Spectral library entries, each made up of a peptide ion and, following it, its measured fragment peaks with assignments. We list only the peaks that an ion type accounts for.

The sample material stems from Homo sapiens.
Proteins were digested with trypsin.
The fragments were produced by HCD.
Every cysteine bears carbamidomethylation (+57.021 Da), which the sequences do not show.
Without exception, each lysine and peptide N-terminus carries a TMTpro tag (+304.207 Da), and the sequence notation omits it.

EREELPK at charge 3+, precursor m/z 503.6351
274.69, Intensität 15 "y2 2+"
305.21, Intensität 32 "intact tag"
424.72, Intensität 30 "b4 2+"
434.25, Intensität 10 "b1"
451.32, Intensität 77 "y1"
481.27, Intensität 8 "b5 2+"
548.37, Intensität 100 "y2"
573.33, Intensität 9 "b2-NH3"
702.37, Intensität 18 "b3-NH3"
820.45, Intensität 9 "a4"
831.41, Intensität 29 "b4-NH3"
848.44, Intensität 27 "b4"
933.53, Intensität 10 "a5"
944.50, Intensität 10 "b5-NH3"
961.52, Intensität 11 "b5"
Match confidence: very high, 98%

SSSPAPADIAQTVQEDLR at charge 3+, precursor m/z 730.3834
141.10, Intensität 13 "internal PA-CO"
158.09, Intensität 4 "y1-NH3"
169.10, Intensität 13 "internal PA"
173.13, Intensität 3 "internal TV-CO"
175.12, Intensität 16 "y1"
200.10, Intensität 4 "internal AQ"
201.12, Intensität 8 "internal TV"
212.10, Intensität 4 "internal QT-H2O"
228.13, Intensität 2 "internal VQ"
229.12, Intensität 3 "internal DI"
230.11, Intensität 2 "internal QT"
271.18, Intensität 3 "y2-NH3"
283.14, Intensität 4 "internal AQT-H2O"
284.12, Intensität 76 "internal PAD"
288.20, Intensität 47 "y2"
301.15, Intensität 3 "internal AQT"
305.21, Intensität 3 "intact tag"
355.16, Intensität 3 "internal APAD"
373.13, Intensität 3 "internal QED"
392.25, Intensität 7 "b1"
397.21, Intensität 6 "internal PADI"
403.23, Intensität 6 "y3"
452.21, Intensität 4 "internal PAPAD"
461.27, Intensität 3 "b2-H2O"
468.24, Intensität 4 "internal PADIA"
479.28, Intensität 9 "b2"
532.27, Intensität 6 "y4"
538.31, Intensität 8 "a3"
548.30, Intensität 19 "b3-H2O"
566.31, Intensität 47 "b3"
643.30, Intensität 3 "y5-NH3"
645.35, Intensität 4 "b4-H2O"
660.33, Intensität 17 "y5"
706.40, Intensität 23 "a5"
716.39, Intensität 3 "b5-H2O"
734.40, Intensität 100 "b5"
759.40, Intensität 19 "y6"
860.44, Intensität 30 "y7"
902.49, Intensität 5 "b7"
970.49, Intensität 5 "y8-H2O"
971.47, Intensität 8 "y8-NH3"
988.50, Intensität 30 "y8"
1017.51, Intensität 34 "b8"
1041.53, Intensität 5 "y9-H2O"
1042.51, Intensität 3 "y9-NH3"
1059.54, Intensität 40 "y9"
1130.60, Intensität 4 "b9"
1172.62, Intensität 7 "y10"
1201.63, Intensität 4 "b10"
1287.65, Intensität 9 "y11"
1358.68, Intensität 4 "y12"
1455.74, Intensität 6 "y13"
Match confidence: very high, 99%